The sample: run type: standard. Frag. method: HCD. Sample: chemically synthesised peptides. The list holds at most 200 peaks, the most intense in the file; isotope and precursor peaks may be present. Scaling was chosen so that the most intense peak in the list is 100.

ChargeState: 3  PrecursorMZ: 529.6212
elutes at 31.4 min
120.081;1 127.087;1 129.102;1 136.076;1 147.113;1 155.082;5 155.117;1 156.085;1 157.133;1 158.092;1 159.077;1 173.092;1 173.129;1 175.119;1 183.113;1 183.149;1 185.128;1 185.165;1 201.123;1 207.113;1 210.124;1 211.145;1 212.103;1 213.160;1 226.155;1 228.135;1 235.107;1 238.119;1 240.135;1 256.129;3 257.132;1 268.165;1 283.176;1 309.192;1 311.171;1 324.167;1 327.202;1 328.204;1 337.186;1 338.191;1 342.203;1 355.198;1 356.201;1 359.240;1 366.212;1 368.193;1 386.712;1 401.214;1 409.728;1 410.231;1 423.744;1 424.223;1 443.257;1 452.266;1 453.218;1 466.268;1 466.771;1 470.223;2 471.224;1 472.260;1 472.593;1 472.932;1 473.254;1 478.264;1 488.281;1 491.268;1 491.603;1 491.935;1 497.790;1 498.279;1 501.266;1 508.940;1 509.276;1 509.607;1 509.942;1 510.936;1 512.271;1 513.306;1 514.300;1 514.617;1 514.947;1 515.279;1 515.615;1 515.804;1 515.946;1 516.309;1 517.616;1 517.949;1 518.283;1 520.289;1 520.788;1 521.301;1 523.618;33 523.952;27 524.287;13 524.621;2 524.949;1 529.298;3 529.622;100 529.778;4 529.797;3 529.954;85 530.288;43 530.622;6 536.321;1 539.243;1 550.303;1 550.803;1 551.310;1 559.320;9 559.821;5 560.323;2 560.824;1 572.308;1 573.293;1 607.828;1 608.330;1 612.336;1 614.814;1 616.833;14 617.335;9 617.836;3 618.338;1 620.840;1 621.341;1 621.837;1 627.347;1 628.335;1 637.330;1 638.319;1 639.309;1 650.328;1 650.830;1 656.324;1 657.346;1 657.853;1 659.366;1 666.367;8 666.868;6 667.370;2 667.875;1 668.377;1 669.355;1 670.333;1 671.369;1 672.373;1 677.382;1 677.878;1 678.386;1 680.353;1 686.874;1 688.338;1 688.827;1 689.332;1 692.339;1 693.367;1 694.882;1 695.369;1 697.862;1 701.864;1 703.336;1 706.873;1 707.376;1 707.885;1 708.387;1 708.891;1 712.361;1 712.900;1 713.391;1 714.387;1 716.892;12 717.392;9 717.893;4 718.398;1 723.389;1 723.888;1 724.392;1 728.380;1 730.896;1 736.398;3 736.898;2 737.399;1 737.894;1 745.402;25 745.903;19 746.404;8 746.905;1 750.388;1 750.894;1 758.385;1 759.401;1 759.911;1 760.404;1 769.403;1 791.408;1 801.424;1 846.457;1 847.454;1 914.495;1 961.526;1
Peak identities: 175.119 [y1]; 359.240 [y3]; 488.281 [y4]; 366.212 [y6^2+]; 409.728 [y7^2+]; 466.268 [y8^2+]; 515.804 [y9^2+]; 559.320 [y10^2+]; 616.833 [y11^2+]; 666.367 [y12^2+]; 716.892 [y13^2+]; 478.264 [y13^3+]; 745.402 [y14^2+]; 155.082 [b2]; 256.129 [b3]; 355.198 [b4]; 470.223 [b5]; 656.324 [b7]; 769.403 [b8]; 614.814 [b12^2+]; 650.328 [b13^2+]; 706.873 [b14^2+]; 158.092 [y1-NH3]; 801.424 [y7-NH3]; 401.214 [y7-NH3^2+]; 607.828 [y11-H2O^2+]; 707.885 [y13-H2O^2+]; 736.398 [y14-H2O^2+]; 238.119 [b3-H2O]; 337.186 [b4-H2O]; 539.243 [b6-H2O]; 638.319 [b7-H2O]; 697.862 [b14-H2O^2+]; 127.087 [a2]; 228.135 [a3]; 327.202 [a4]; 523.618 [prec-H2O^3+]; 529.622 [prec^3+]; 157.133 [int AL-CO]; 159.077 [int GT]; 173.129 [int TV-CO]; 183.113 [int TV-H2O]; 185.128 [int AL]; 185.165 [int VL-CO]; 201.123 [int TV]; 213.160 [int VL]; 156.085 [b2 13C]; 257.132 [b3 13C]; 328.204 [a4 13C]; 338.191 [b4-H2O 13C]; 356.201 [b4 13C]; 410.231 [y7^2+ 13C]; 466.771 [y8^2+ 13C]; 471.224 [b5 13C]; 516.309 [y9^2+ 13C]; 523.952 [prec-H2O^3+ 13C]; 524.287 [prec-H2O^3+ 13C2]; 524.621 [prec-H2O^3+ 13C3]; 529.954 [prec^3+ 13C]; 530.288 [prec^3+ 13C2]; 530.622 [prec^3+ 13C3]; 559.821 [y10^2+ 13C]; 560.323 [y10^2+ 13C2]; 560.824 [y10^2+ 13C3]; 608.330 [y11-H2O^2+ 13C]; 617.335 [y11^2+ 13C]; 617.836 [y11^2+ 13C2]; 618.338 [y11^2+ 13C3]; 650.830 [b13^2+ 13C]; 666.868 [y12^2+ 13C]; 667.370 [y12^2+ 13C2]; 667.875 [y12^2+ 13C3]; 707.376 [b14^2+ 13C]; 708.387 [y13-H2O^2+ 13C]; 708.891 [y13-H2O^2+ 13C2]; 717.392 [y13^2+ 13C]; 717.893 [y13^2+ 13C2]; 718.398 [y13^2+ 13C3]; 736.898 [y14-H2O^2+ 13C]; 737.399 [y14-H2O^2+ 13C2]; 745.903 [y14^2+ 13C]; 746.404 [y14^2+ 13C2]; 746.905 [y14^2+ 13C3]
Suggested sequence: PGTVDSVLSSREALR
Match confidence: 99%
PTMs: none; Monoisotopic mass: 1585.8424 Da; Error: -0.4 ppm; Bonds covered: 13 of 14; Precursor neutral mass: 1585.842 Da